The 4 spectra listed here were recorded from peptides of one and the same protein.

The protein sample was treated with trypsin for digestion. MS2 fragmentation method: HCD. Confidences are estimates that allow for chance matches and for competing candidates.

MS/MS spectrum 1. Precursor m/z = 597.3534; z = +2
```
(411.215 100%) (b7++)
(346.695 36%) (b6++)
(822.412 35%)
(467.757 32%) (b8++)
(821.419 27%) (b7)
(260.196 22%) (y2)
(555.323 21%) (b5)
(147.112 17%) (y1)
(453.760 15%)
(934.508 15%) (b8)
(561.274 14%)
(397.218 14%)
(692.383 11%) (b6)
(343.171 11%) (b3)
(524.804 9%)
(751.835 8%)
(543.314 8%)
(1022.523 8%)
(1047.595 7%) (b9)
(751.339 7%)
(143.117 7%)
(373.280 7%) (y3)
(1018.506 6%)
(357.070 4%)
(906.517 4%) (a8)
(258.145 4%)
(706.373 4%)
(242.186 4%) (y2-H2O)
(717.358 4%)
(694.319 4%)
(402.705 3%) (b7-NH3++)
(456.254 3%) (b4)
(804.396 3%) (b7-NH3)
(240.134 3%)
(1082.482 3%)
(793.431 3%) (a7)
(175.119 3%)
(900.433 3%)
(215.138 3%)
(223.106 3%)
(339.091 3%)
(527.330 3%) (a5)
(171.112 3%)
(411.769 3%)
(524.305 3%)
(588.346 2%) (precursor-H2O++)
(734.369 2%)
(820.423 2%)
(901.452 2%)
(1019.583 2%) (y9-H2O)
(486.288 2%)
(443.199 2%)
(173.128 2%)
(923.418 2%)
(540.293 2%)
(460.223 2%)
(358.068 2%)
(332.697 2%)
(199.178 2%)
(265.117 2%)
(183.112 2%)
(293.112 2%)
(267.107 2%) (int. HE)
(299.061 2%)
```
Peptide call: RADLVHEILK [firm]
Another precursor seems to contribute: LDM(ox)NYGPEIK (2+, m/z 598.29): 486.288 = y4, 543.314 = y5, 706.373 = y6, 820.423 = y7, 1082.482 = y9

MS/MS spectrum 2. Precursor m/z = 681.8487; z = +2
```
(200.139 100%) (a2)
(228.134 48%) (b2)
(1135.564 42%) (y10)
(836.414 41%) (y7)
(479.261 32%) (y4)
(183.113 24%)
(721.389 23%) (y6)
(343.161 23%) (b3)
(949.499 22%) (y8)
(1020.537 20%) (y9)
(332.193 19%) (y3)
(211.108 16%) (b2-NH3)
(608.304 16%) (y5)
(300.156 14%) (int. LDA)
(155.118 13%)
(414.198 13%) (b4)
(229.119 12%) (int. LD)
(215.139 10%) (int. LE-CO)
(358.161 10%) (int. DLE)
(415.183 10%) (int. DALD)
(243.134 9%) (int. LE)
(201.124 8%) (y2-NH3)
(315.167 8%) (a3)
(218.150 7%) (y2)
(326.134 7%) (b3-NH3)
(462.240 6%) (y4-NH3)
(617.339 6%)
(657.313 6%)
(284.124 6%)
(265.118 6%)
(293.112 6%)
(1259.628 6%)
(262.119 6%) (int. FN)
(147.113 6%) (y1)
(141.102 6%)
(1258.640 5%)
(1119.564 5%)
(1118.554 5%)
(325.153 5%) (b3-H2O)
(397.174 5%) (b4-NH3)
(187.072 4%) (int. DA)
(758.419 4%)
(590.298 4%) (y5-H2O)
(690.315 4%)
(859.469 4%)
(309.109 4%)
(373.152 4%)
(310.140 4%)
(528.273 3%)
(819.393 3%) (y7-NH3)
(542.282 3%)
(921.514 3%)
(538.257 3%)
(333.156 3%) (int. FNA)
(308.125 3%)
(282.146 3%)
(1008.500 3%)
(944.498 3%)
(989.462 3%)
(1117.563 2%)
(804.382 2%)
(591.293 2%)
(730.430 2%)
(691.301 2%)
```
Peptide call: NLDALDLEFNAK [firm]

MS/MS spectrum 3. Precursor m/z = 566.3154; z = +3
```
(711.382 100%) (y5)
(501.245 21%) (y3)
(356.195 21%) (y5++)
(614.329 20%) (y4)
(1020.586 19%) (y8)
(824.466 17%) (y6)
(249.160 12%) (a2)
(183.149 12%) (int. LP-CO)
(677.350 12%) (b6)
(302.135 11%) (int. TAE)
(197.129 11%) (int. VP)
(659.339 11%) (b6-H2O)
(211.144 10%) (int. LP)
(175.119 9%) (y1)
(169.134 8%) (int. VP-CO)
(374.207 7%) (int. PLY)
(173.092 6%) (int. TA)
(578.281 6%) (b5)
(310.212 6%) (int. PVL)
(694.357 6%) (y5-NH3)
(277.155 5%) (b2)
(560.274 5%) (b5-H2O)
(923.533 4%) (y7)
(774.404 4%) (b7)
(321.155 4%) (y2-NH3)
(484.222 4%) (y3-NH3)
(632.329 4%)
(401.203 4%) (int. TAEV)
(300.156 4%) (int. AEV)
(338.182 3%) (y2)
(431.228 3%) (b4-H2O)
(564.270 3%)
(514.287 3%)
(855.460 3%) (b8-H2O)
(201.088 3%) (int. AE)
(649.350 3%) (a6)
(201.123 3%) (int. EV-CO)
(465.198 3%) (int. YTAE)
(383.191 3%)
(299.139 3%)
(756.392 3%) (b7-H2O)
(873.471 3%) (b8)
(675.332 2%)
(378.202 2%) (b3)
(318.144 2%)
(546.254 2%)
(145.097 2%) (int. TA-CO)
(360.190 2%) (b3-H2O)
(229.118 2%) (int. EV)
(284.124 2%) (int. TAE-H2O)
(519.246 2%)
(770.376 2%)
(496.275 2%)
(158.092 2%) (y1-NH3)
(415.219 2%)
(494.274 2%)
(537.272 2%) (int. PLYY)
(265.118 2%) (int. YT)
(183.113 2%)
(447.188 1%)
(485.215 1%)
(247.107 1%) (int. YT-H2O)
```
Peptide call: LYTAEVPVLPLYYR [firm]

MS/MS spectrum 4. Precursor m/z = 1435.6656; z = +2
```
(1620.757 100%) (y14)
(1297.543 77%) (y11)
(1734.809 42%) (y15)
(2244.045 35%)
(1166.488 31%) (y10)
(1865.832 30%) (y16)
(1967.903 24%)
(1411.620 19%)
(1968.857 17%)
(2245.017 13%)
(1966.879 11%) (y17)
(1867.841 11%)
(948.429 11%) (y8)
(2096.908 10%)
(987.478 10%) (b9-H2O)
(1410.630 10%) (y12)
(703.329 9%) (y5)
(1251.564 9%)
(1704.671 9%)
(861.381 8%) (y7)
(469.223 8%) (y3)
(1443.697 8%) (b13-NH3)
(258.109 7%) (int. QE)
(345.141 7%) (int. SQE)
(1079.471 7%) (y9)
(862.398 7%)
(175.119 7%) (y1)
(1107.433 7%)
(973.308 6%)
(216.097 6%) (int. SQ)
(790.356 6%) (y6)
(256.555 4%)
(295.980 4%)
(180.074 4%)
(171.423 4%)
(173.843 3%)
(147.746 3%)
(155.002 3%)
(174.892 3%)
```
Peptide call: IGISQEFETMNPLIMSMSASAYMYR [firm]

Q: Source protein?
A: ABC transporter substrate-binding protein (B9G79_08215, A0A1Z3N7X4, Bdellovibrio bacteriovorus).

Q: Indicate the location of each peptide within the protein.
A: IGISQEFETMNPLIMSMSASAYMYR (32-56), NLDALDLEFNAK (495-506), RADLVHEILK (508-517), LYTAEVPVLPLYYR (518-531).

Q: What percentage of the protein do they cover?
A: A total of 61 of 563 residues (11%).